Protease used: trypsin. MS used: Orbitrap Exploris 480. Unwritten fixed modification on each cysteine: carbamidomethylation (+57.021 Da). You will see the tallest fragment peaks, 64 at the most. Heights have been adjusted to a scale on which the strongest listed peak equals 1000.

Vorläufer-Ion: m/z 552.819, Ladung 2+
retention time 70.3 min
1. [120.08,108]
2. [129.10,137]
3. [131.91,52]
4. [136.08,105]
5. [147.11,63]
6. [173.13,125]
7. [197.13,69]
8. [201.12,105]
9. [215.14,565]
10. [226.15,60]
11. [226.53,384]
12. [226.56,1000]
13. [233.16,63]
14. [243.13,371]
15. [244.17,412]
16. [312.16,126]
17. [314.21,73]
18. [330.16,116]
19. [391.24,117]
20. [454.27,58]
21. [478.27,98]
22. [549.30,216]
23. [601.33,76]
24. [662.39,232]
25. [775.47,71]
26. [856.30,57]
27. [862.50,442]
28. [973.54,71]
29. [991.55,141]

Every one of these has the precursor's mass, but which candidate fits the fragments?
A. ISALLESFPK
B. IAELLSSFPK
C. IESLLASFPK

IESLLASFPK, listed as C. Matched ions (b and y): 6 for A, 5 for B and 11 for C.

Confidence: almost certain, 99%
Assignments: 120.08 [imm F], 129.10 [y1-H2O], 147.11 [y1], 173.13 [internal SL-CO], 201.12 [internal SL], 215.14 [a2], 226.15 [y2-H2O], 243.13 [b2], 244.17 [y2], 312.16 [b3-H2O], 314.21 [internal SLL], 330.16 [b3], 391.24 [y3], 478.27 [y4], 549.30 [y5], 662.39 [y6], 775.47 [y7], 862.50 [y8], 973.54 [y9-H2O], 991.55 [y9]